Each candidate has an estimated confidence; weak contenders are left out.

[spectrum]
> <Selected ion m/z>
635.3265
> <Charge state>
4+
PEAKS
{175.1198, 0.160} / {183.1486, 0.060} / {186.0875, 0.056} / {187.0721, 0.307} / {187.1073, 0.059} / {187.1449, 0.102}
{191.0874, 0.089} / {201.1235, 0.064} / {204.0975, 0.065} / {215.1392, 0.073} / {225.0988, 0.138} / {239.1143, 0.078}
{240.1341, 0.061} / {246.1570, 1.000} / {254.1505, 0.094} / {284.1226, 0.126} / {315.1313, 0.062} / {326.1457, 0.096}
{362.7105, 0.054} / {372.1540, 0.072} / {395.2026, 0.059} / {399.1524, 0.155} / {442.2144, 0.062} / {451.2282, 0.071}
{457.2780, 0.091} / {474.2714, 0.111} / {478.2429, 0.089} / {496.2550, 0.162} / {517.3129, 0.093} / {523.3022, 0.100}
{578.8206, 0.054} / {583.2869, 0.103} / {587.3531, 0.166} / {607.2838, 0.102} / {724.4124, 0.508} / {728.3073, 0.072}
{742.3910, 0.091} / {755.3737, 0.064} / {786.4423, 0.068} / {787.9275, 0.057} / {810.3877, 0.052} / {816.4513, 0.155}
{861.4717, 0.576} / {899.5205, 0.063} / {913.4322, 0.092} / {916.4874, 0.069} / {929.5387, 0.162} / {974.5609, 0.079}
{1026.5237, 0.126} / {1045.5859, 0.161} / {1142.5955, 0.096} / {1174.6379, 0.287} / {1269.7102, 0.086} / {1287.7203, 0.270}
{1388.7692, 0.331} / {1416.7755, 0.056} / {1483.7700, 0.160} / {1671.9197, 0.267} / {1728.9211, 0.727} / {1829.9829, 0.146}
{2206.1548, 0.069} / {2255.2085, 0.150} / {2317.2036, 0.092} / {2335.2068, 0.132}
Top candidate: DAQGISHTPGWTLEALHHLLDAR (almost certain)
Intensity explained: 66%
Backbone bonds with an ion: 17 of 22
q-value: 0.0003
From protein: Cyclase (SRIMR7_27955, A0ABY3Z6S2)
Protein's organism: Streptomyces rimosus
Neutral mass: 2537.277 Da
Peak identities: 175.1198 (y1), 186.0875 (int QG), 187.0721 (b2), 187.1449 (int TL-28), 201.1235 (int IS), 215.1392 (int TL), 225.0988 (int SH), 239.1143 (int HT), 246.1570 (y2), 315.1313 (b3), 326.1457 (int SHT), 362.7105 (y6^2), 372.1540 (b4), 395.2026 (int GISH), 451.2282 (int EALH), 474.2714 (y4), 523.3022 (y9^2), 578.8206 (y10-18^2), 587.3531 (y5), 724.4124 (y6), 787.9275 (y13^2), 861.4717 (y7), 974.5609 (y8), 1045.5859 (y9), 1174.6379 (y10), 1269.7102 (y11-18), 1287.7203 (y11), 1388.7692 (y12), 1728.9211 (y15), 1829.9829 (y16), 2206.1548 (y20-18), 2335.2068 (y21-17)

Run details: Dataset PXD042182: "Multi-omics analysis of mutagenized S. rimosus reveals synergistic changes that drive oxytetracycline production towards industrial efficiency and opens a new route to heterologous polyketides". Organism(s): Streptomyces rimosus subsp. rimosus. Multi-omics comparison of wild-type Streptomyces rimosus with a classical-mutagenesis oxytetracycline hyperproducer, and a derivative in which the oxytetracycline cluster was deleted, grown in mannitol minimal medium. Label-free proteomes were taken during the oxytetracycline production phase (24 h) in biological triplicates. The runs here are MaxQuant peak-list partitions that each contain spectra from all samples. Recorded for this sample: material: cells. Protease: trypsin. Run on Q Exactive HF. Multiply charged fragments may be listed at their singly charged m/z, since the data were charge-deconvoluted.